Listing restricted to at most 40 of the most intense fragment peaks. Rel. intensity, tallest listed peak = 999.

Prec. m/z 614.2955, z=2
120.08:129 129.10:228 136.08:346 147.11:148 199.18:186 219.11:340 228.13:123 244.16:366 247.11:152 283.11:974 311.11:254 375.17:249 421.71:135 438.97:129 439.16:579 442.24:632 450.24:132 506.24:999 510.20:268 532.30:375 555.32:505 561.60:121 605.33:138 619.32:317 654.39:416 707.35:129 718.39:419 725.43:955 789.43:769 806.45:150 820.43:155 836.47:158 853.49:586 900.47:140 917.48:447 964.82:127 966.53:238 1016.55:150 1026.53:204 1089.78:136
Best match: M[+15.9949]YQAVLPSM[+15.9949]R
Estimated confidence: near certain
Molecular formula: C52H86N14O16S2 | Mass error: -1.9 ppm | Matched intensity: 71% | Bonds covered: 5 of 9 | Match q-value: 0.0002 | Organism: Flavobacterium johnsoniae | Order not shown by the fragments: M1-Y2, P7-R10
Assigned peaks:
m/z 136.08: immonium Y
m/z 247.11: b2-CH4SO
m/z 283.11: a2
m/z 311.11: b2
m/z 375.17: b3-CH4SO
m/z 439.16: b3
m/z 442.24: y4-CH4SO
m/z 450.24: y8-H2O(2+)
m/z 506.24: y4
m/z 510.20: b4
m/z 555.32: y5-CH4SO
m/z 619.32: y5
m/z 654.39: y6-CH4SO
m/z 718.39: y6
m/z 725.43: y7-CH4SO
m/z 789.43: y7
m/z 853.49: y8-CH4SO
m/z 900.47: y8-NH3
m/z 917.48: y8
m/z 1016.55: y9-CH4SO

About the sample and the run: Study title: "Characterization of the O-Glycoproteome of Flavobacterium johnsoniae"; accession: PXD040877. Organism(s): Flavobacterium johnsoniae UW101. Experimental condition: strain: UW101; extract: SDS-PAGE gel bands, trypsin digest. Enzyme: trypsin. MS/MS acquired on Orbitrap Fusion Lumos.